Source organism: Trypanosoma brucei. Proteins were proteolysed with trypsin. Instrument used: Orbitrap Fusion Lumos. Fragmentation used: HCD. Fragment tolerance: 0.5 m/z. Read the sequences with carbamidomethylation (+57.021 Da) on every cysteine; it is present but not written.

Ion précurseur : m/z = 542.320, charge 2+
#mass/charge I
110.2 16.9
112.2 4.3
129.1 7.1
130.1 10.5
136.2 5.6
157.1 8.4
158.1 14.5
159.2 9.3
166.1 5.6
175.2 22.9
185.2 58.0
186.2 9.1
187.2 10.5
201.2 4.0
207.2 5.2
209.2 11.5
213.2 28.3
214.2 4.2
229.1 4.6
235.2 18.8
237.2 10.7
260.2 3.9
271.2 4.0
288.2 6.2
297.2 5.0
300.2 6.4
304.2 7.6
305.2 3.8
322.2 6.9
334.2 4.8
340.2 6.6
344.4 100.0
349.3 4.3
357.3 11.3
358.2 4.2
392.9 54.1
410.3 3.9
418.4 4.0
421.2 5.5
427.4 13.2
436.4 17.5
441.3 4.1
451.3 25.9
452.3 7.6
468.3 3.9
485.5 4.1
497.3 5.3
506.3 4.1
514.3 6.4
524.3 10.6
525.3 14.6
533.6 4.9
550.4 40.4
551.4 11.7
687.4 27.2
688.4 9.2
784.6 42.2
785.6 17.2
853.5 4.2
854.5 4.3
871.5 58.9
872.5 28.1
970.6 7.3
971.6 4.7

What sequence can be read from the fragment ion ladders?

Precursor record: m/z 542.320 | charge 2+ | neutral mass 1082.625 Da.

y fragments, read from the C-terminus, starting with one water and one proton (19.018):
y1 175.2: +156.2 = R
y2 288.2: +113.0 = L/I
y3 451.3: +163.1 = Y
y4 550.4: +99.1 = V
y5 687.4: +137.0 = H
y6 784.6: +97.2 = P
y7 871.5: +86.9 = S
y8 970.6: +99.1 = V
MH+ minus the last y ion: 113.0 = L/I

b series, N-terminal residue first, counted from a proton (1.007):
b2 213.2: +212.2 = a gap consistent with D + P, or L/I + V
b3 300.2: +87.0 = S

Calculated mass 1082.624 Da; matched peptide LVSPHVYLR. The masses do not tell L from I, so that choice is not read from the ladders.

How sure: almost certain, 99%
Marked peaks:
344.4  y5++
871.5  y7
185.2  a2
392.9  y6++
784.6  y6
550.4  y4
213.2  b2
872.5  y7 13C
687.4  y5
451.3  y3
175.2  y1
436.4  y7++
785.6  y6 13C
110.2  immonium H
158.1  y1-NH3
427.4  y7-H2O++
551.4  y4 13C
688.4  y5 13C
157.1  y1-H2O
452.3  y3 13C
970.6  y8
300.2  b3
288.2  y2
136.2  immonium Y
971.6  y8 13C
854.5  y7-NH3
853.5  y7-H2O
271.2  y2-NH3